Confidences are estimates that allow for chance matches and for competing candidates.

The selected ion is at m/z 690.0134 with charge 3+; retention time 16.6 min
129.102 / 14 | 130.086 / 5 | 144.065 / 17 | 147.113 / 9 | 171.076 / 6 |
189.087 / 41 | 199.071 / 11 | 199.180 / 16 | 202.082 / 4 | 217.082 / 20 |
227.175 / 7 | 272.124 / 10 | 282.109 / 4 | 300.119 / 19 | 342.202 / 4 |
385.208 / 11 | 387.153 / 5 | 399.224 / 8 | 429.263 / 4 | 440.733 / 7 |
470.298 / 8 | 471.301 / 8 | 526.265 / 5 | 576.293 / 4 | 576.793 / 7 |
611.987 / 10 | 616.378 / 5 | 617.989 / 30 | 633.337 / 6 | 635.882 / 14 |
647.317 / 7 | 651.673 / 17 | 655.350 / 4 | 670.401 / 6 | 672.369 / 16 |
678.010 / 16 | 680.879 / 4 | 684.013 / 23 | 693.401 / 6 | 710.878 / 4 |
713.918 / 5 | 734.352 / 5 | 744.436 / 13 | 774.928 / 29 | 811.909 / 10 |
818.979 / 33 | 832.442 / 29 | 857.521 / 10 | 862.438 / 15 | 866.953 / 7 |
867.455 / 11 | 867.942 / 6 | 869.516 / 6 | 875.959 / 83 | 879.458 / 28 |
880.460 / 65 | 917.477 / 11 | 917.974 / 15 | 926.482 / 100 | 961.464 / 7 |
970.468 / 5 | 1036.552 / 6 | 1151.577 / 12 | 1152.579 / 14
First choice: DTTSDYDREKLQERLAK [99%]
Modified residues: none; Molecular formula: C86H142N26O33; Mass error: -2.4 ppm; Share of listed intensity explained: 57%; Bond coverage: 11 of 16; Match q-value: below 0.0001; Protein: Chaperonin GroEL (groEL, B2UKV8); Organism: Akkermansia muciniphila; Measured neutral mass: 2067.018 Da; Order taken from the database: R8-K10, E13-A16
Peak annotations: 129.102 y1-H2O; 130.086 y1-NH3; 147.113 y1; 189.087 a2; 199.071 b2-H2O; 217.082 b2; 300.119 b3-H2O; 387.153 b4-H2O; 429.263 y7^2; 616.378 y5; 617.989 y15^3; 635.882 y10^2; 651.673 y16^3; 684.013 parent-H2O^3; 693.401 y11^2; 744.436 y6; 774.928 y12^2; 832.442 y13^2; 857.521 y7; 866.953 y14-H2O^2; 867.455 y14-H2O^2 isotope; 875.959 y14^2; 917.477 y15-H2O^2; 917.974 y15-NH3^2; 926.482 y15^2; 961.464 b16^2

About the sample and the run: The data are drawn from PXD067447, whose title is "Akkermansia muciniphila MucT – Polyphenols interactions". Derived from Akkermansia muciniphila ATCC BAA-835. The sample: strain: MucT (ATCC BAA-835); material: cells; medium: basal medium; treatment: vehicle control; time: 21 h. Enzymatic digestion was performed using trypsin. The spectra come from Orbitrap Exploris 480, and fragmentation was by HCD.